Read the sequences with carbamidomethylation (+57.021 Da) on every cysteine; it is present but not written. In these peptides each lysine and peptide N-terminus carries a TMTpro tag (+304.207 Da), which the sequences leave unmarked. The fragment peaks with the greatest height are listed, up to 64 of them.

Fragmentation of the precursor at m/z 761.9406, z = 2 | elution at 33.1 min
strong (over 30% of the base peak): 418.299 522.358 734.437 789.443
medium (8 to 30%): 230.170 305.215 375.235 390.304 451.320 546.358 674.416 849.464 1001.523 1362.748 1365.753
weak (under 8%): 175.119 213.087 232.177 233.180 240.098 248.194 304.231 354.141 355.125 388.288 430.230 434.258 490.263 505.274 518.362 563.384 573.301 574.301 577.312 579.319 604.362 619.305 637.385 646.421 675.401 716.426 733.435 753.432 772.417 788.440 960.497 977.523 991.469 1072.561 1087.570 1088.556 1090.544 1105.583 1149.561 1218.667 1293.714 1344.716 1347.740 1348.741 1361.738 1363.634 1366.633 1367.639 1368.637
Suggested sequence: LQQDPDAK (prob. 0.99)
Elemental formula: C54[13C]14H113N13[15N]4O21; Mass error: +1.2 ppm; Intensity explained: 72%; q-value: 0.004; From protein: S-adenosylmethionine synthase isoform type-2 (MAT2A, P31153); Protein's organism: Homo sapiens; Specificity: one end was not made by the enzyme
Fragment matches: DP internal = 213.09; cleaved tag = 305.22; a1 = 390.30; b1 = 418.30; y1 = 451.32; a2 = 518.36; y2 = 522.36; b2 = 546.36; y3 = 637.39; a3 = 646.42; b3 = 674.42; y4-H2O = 716.43; y4 = 734.44; precursor-NH3(2+) = 753.43; b4-NH3 = 772.42; b4 = 789.44; y5 = 849.46; y6-NH3 = 960.50; y6 = 977.52; b6 = 1001.52; b7 = 1072.56; y7-H2O = 1087.57; y7-NH3 = 1088.56; y7 = 1105.58

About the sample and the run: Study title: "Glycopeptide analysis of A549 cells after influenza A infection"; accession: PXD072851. Experimental condition: organism: Homo sapiens; influenza A virus; strain: A549; material: cells; fraction: F13. The proteins had been digested by trypsin. Fragmentation = HCD.